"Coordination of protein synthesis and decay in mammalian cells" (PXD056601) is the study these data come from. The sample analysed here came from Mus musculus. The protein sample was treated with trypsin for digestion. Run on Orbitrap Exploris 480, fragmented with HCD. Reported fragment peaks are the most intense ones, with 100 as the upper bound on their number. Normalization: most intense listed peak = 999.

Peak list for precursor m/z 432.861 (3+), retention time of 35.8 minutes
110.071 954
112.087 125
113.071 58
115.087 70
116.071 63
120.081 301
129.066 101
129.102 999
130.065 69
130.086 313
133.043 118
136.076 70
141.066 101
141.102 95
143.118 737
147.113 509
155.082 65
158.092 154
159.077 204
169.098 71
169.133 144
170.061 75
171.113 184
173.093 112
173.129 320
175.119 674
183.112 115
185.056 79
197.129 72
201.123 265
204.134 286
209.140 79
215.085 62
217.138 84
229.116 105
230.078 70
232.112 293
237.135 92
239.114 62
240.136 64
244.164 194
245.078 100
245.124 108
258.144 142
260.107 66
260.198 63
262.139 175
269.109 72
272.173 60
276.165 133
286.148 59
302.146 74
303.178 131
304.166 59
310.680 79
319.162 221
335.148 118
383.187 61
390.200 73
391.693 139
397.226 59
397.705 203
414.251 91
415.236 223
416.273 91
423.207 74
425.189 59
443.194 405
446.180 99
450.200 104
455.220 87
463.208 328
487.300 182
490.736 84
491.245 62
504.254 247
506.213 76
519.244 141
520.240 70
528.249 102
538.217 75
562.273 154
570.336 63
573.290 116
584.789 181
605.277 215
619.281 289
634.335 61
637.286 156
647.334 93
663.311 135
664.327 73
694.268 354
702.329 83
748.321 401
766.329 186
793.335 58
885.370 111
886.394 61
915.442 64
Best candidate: NSDADFKENEK
Certainty: probable, 90%
PTMs: none | Calculated monoisotopic mass: 1295.5630 Da | Cleavages seen: 7 of 10 | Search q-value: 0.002 | Organism: Mus musculus
Fragment annotation: immonium F = 120.081, y1-H2O = 129.102, y1-NH3 = 130.086, y1 = 147.113, b2-NH3 = 185.056, y2-H2O = 258.144, y3 = 390.200, y6++ = 397.705, y7++ = 455.220, y8++ = 490.736, y4 = 519.244, y5 = 647.334